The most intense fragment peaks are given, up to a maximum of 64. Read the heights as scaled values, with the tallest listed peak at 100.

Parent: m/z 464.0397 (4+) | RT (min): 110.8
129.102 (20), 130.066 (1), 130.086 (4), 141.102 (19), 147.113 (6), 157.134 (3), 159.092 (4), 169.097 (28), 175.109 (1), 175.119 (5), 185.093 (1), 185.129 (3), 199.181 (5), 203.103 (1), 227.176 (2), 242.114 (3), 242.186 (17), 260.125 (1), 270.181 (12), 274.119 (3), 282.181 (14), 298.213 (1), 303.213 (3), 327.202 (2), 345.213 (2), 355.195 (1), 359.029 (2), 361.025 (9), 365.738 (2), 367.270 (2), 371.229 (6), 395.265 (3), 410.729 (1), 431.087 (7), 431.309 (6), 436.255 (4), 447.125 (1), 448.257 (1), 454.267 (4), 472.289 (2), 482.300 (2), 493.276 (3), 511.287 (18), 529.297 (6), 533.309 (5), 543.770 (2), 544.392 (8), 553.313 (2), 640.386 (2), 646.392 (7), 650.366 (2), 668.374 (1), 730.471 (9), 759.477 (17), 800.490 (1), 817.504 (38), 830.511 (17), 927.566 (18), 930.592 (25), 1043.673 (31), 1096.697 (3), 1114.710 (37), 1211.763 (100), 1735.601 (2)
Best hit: [Carbamidomethyl]-VLTTGLPALISWIKRK
Estimated probability: 75%
Also possible: -
Fragment assignments:
mz,ion
129.10,a1
130.09,y1-NH3
141.10,int. PA-CO
147.11,y1
157.13,int. AL-CO
159.09,imm. W
169.10,int. PA
175.11,int. TT-CO
185.09,int. TT-H2O
185.13,int. AL
199.18,int. LI-CO
203.10,int. TT
227.18,int. LI
242.11,int. TTG-H2O
242.19,a2
260.13,int. TTG
270.18,b2
274.12,int. SW
282.18,int. LPA
298.21,int. ALI
303.21,y2
365.74,y5++
371.23,b3
395.27,int. LPAL
431.31,y3
454.27,b4-H2O
482.30,int. PALIS
511.29,b5-H2O
529.30,b5
544.39,y4
668.37,int. PALISW
730.47,y5
817.50,y6
930.59,y7
1043.67,y8
1096.70,y9-H2O
1114.71,y9
1211.76,y10

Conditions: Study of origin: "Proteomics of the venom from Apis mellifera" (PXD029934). The material is from Apis mellifera. Recorded for this sample: material: crude venom. Peptides were generated by digestion with trypsin. Run on Q Exactive HF-X.